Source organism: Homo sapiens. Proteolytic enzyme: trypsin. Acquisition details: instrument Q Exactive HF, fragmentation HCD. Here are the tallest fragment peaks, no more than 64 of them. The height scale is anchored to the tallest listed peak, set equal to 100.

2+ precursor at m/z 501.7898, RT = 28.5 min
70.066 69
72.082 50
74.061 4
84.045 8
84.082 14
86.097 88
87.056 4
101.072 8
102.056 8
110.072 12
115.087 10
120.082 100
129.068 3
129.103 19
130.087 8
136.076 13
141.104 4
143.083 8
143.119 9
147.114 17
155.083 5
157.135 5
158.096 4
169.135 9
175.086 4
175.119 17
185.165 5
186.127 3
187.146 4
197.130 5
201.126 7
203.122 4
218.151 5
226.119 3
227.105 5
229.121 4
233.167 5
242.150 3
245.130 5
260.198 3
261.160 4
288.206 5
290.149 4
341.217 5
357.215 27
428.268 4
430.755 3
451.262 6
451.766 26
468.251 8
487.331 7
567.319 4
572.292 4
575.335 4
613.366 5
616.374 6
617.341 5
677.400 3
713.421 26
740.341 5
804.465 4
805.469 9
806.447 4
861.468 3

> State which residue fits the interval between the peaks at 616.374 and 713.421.
gap=97.047; residue=proline (P); residue mass=97.053

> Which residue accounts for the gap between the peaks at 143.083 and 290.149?
The separation is 147.066, consistent with phenylalanine (F) at residue mass 147.068.

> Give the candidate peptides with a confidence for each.
AAFPELQVK, probability 95%

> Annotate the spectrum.
ion	m/z
imm. P	70.066
imm. V	72.082
imm. E-18	84.045
imm. K-17	84.082
imm. L/I	86.097
imm. Q	101.072
imm. E	102.056
a(2)	115.087
imm. F	120.082
y(1)-18	129.103
y(1)-17	130.087
b(2)	143.083
y(1)	147.114
PE internal	227.105
LQ internal	242.150
FP internal	245.130
b(3)	290.149
y(6)^2+	357.215
y(7)^2+	430.755
PELQ internal	468.251
y(4)	487.331
PELQV internal	567.319
y(5)	616.374
y(6)	713.421

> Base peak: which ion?
Identity of m/z 120.082: imm. F - the immonium ion of phenylalanine.

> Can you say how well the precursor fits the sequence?
The calculated m/z comes out at 501.7846, for an error of +10.4 ppm.

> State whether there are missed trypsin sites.
No.

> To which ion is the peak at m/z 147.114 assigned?
The peak at m/z 147.114 is assigned to y(1), which represents the last residue (K), charge 1+.